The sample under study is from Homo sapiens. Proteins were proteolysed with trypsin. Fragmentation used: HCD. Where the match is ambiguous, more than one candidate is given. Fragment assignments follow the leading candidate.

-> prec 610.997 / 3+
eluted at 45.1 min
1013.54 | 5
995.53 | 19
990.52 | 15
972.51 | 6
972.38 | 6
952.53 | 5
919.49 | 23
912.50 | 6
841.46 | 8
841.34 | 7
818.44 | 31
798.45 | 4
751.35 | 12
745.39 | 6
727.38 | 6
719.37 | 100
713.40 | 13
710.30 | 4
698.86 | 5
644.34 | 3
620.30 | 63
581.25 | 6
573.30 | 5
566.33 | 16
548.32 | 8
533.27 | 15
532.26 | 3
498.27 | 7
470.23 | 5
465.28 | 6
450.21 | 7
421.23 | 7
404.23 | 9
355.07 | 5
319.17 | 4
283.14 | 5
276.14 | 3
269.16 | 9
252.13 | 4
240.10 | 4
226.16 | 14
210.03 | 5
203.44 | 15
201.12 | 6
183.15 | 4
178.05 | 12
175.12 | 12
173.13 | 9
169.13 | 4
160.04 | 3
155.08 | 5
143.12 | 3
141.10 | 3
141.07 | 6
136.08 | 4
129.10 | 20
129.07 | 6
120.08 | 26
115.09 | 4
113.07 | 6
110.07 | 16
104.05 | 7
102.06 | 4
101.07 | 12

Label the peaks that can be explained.
y1 = 175.12 | y3 = 404.23 | y4 = 533.27 | y5 = 620.30 | y6 = 719.37 | y7 = 818.44 | y8 = 919.49 | y9 = 990.52 | b1 = 141.07 | b2 = 269.16 | b4 = 465.28 | b5 = 566.33 | b6 = 713.40 | b7 = 841.46 | b7^2+ = 421.23 | b8 = 912.50 | b9 = 1013.54 | y9-H2O = 972.51 | b2-NH3 = 252.13 | b5-H2O = 548.32 | b9-H2O = 995.53 | b9-H2O^2+ = 498.27 | a1 = 113.07 | int VT-CO = 173.13 | int VT = 201.12 | int KP = 226.16 | int FQ = 276.14 | int PVTFQ = 573.30 | int PVTFQA = 644.34 | imm(Q) = 101.07 | imm(E) = 102.06 | imm(F) = 120.08

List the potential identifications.
- [+43.0058]-PKPVTFQATVVSEQTR (0.99)

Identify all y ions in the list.
y1, y3, y4, y5, y6, y7, y8 and y9.

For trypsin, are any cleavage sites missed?
None.

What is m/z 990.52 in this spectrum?
At m/z 990.52 the ion is y9, which denotes the last 9 residues (ATVVSEQTR), charge 1+.